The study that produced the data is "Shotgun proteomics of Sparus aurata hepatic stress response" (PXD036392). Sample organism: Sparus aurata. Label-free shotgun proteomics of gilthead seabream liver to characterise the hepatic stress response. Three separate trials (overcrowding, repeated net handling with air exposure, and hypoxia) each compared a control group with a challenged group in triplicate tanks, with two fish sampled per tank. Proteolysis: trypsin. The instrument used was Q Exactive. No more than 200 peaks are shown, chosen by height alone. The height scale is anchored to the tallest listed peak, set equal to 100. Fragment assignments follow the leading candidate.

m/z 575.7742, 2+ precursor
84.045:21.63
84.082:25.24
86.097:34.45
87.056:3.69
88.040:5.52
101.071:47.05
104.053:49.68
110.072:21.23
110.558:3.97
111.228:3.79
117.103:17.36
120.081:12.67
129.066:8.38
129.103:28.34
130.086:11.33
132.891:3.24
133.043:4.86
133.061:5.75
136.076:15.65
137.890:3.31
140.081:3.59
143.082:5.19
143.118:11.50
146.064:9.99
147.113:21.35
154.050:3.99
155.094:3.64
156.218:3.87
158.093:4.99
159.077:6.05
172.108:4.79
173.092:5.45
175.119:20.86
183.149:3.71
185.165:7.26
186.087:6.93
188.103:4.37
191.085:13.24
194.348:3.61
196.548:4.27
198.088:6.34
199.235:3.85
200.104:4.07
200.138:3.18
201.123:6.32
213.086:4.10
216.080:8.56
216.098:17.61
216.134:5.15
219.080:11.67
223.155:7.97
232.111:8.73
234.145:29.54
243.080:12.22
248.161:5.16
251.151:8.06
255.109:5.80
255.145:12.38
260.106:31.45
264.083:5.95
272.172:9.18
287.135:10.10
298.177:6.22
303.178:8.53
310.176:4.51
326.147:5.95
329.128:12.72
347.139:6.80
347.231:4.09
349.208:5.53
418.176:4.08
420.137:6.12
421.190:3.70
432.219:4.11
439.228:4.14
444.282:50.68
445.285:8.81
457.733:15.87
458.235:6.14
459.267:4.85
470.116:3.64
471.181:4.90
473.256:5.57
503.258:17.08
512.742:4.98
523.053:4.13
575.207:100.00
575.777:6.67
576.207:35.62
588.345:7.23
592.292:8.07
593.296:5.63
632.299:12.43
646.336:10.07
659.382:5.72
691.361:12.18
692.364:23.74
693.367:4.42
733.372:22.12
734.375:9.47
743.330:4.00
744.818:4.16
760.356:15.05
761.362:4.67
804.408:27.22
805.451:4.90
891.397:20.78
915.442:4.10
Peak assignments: y1 +K at 147.113 | y2 +S at 234.145 | y3 +I at 347.231 | y4 +P at 444.282 | y6 +SD at 646.336 | y7 +S at 733.372 | y8 +A at 804.408 | b2 +MS at 219.080 | b3 +Q at 347.139 | b4 +A at 418.176 | y1-H2O at 129.103 | y1-NH3 at 130.086 | y2-H2O at 216.134 | y9-NH3 at 915.442 | y9-H2O(2+) at 457.733 | b3-H2O at 329.128 | a2 at 191.085 | p(2+) at 575.777 | int SQA at 287.135 | int PIS at 298.177 | Q-NH3 immonium at 84.045 | K-NH3 immonium at 84.082 | L/I immonium at 86.097 | D immonium at 88.040 | Q immonium at 101.071 | M immonium at 104.053 | y4 isotope at 445.285 | y9-H2O(2+) isotope at 458.235 | y7 isotope at 734.375
Best hit: MSQASSDPISK (secure)
Calculated monoisotopic mass: 1149.5336 Da
Error: +0.2 ppm
Explained intensity: 41%
Cleavages seen: 8 of 10
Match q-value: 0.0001
Protein match: long-chain-fatty-acid--CoA ligase (LOC115587047, A0A671VXI1)
Location: 191-201
Organism: Sparus aurata
Order not fixed by the main ion series: M1-S2, S6-D7